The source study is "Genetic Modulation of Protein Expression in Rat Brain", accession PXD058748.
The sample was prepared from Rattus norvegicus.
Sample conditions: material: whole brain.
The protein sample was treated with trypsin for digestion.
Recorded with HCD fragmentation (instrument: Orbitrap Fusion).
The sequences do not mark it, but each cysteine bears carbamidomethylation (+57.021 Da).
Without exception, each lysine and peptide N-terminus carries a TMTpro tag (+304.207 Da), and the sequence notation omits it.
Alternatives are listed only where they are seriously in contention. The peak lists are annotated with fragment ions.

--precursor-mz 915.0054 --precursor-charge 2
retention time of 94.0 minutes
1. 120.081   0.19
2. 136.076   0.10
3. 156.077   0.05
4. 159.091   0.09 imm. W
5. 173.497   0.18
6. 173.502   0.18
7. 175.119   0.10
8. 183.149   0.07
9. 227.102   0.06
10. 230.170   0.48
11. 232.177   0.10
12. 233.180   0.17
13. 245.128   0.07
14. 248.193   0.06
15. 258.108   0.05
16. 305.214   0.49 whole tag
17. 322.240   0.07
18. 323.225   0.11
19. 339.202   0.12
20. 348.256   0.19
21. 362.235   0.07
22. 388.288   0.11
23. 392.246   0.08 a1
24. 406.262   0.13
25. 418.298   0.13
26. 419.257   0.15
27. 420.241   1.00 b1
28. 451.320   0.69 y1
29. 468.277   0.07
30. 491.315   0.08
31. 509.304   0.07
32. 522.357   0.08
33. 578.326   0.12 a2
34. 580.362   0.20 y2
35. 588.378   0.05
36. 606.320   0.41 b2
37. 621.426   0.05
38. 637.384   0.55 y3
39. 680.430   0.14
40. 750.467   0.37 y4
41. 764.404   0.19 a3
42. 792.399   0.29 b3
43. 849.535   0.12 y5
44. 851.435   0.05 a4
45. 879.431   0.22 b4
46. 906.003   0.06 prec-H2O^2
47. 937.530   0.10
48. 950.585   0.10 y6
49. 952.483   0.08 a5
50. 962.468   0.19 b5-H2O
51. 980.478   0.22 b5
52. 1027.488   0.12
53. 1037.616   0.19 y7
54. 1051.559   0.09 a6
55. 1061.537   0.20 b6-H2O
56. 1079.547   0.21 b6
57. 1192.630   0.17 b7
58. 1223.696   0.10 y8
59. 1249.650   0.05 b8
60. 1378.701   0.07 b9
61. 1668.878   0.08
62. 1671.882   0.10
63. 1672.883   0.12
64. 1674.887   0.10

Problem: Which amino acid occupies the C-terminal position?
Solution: K = lysine.

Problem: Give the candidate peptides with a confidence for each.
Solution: DWWSTVLGEK
Conf.: 0.99
Not ruled out: n/a